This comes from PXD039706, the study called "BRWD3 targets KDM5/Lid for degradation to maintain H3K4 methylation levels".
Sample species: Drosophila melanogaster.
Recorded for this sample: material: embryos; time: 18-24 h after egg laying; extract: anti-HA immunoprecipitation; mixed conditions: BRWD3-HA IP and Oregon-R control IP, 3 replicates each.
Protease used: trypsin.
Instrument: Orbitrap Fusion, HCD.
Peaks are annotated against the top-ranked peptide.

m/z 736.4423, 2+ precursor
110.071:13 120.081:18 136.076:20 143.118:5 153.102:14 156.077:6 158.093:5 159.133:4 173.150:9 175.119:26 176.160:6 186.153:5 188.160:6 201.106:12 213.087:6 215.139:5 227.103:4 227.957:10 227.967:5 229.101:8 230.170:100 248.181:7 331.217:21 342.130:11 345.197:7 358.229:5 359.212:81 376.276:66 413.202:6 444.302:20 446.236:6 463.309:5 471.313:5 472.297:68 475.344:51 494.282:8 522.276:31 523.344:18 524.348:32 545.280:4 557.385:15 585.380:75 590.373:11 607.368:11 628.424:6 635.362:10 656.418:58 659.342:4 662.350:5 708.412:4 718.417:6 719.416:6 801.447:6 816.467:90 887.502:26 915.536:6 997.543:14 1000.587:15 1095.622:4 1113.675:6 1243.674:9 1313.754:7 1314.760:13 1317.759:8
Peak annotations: 376.276 y(1), 475.344 y(2), 590.373 y(3), 719.416 y(4), 816.467 y(5), 887.502 y(6), 1000.587 y(7), 1113.675 y(8), 359.212 b(1), 472.297 b(2), 585.380 b(3), 656.418 b(4), 997.543 b(7), 331.217 a(1), 444.302 a(2), 557.385 a(3), 628.424 a(4), 227.103 internal PE, 342.130 internal PED, 230.170 whole tag
Shortlist: {"[TMT6plex]-ELLAPEDVK[TMT6plex]": "secure, 99%"}
Mods: a TMT 6/10/11-plex tag on the N-terminus and a TMT 6/10/11-plex tag on K9 | Elemental formula: C61[13C]8H116N12[15N]2O20 | Calculated mass: 1470.8699 Da | Precursor mass error: +0.1 ppm | Share of listed intensity explained: 64% | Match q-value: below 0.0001 | Source protein: 2-(3-amino-3-carboxypropyl)histidine synthase subunit 2 (Dph2, Q9VFE9) | Position in protein: 76-84 | Organism: Drosophila melanogaster | Neutral mass: 1470.870 Da | Stretches of unproven order: none